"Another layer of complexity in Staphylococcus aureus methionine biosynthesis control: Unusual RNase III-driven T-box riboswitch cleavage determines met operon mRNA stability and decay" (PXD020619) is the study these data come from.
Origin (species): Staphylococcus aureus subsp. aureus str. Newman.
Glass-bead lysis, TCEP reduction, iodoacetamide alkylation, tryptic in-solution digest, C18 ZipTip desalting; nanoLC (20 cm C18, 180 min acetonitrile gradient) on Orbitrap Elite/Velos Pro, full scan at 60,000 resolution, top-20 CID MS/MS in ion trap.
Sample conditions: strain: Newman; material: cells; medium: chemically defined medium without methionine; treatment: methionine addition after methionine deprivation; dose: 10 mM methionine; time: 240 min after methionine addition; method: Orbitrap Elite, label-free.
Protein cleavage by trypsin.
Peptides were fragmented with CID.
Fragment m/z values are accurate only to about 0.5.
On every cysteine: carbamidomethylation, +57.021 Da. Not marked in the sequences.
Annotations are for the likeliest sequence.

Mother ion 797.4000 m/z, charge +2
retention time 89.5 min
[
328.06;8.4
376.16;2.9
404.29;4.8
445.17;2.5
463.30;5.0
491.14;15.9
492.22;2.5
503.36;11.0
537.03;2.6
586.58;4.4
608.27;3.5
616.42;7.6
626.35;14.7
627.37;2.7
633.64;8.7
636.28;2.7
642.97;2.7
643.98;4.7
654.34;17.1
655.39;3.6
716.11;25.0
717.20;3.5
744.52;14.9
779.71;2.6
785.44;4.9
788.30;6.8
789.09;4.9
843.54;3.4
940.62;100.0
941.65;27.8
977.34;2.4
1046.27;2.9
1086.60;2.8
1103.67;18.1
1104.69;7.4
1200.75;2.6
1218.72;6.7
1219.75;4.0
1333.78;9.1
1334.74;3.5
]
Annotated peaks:
- y9+, 940.62
- y9+ isotope, 941.65
- y13++, 716.11
- y10+, 1103.67
- b5+, 654.34
- b4+, 491.14
- y7+, 744.52
- a5+, 626.35
- y5+, 503.36
- y12+, 1333.78
- y6+, 616.42
- y10+ isotope, 1104.69
- y11+, 1218.72
- a4+, 463.30
- y4+, 404.29
- y11+ isotope, 1219.75
- b5+ isotope, 655.39
- y12+ isotope, 1334.74
- y8+, 843.54
- b3+, 376.16
- y10-NH3+, 1086.60
- b5-H2O+, 636.28
- y11-H2O+, 1200.75
- b4+ isotope, 492.22
Possible identities:
1) YPDDYPVQIVTGAR [99%]
Mods: none | Formula: C72H108N18O23 | Calculated monoisotopic mass: 1592.7835 Da | Precursor mass error: +1.2 ppm | Cleavages seen: 10 of 13 | Measured neutral mass: 1592.785 Da | Order not shown by the fragments: T11-R14